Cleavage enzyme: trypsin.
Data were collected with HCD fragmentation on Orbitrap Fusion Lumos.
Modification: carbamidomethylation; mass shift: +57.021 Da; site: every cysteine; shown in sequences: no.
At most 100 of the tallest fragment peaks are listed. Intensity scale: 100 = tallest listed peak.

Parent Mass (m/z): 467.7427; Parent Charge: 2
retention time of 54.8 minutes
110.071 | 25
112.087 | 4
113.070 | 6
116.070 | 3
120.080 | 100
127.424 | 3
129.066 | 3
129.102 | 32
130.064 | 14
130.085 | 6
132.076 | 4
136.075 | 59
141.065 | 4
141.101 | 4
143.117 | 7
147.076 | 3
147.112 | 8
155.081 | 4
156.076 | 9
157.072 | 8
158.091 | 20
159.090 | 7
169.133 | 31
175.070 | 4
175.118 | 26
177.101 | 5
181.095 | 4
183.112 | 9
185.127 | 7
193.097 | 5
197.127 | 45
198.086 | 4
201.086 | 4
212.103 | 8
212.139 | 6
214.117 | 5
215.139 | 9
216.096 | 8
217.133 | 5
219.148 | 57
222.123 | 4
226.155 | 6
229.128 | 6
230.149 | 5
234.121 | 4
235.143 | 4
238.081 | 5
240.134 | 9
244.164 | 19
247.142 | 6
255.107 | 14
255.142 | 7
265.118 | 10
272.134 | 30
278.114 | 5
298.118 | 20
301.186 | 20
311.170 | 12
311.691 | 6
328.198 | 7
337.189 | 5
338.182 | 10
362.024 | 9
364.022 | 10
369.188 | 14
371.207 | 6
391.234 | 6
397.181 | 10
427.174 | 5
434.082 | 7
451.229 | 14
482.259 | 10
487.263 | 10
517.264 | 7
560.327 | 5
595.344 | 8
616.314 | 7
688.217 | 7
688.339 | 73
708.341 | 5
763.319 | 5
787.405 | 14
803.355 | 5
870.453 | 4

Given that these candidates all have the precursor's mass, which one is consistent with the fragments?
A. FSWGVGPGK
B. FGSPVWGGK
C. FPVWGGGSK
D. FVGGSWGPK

D
b and y ions matched: 3 for A, 2 for B, 2 for C and 7 for D.

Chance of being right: 0.99
Annotated peaks:
120.080 F immonium
129.102 y1-18
130.085 y1-17
147.112 y1
159.090 W immonium
214.117 int VGG
219.148 a2
226.155 y2-18
229.128 b2-18
244.164 y2
247.142 b2
301.186 y3
487.263 y4
688.339 y7
787.405 y8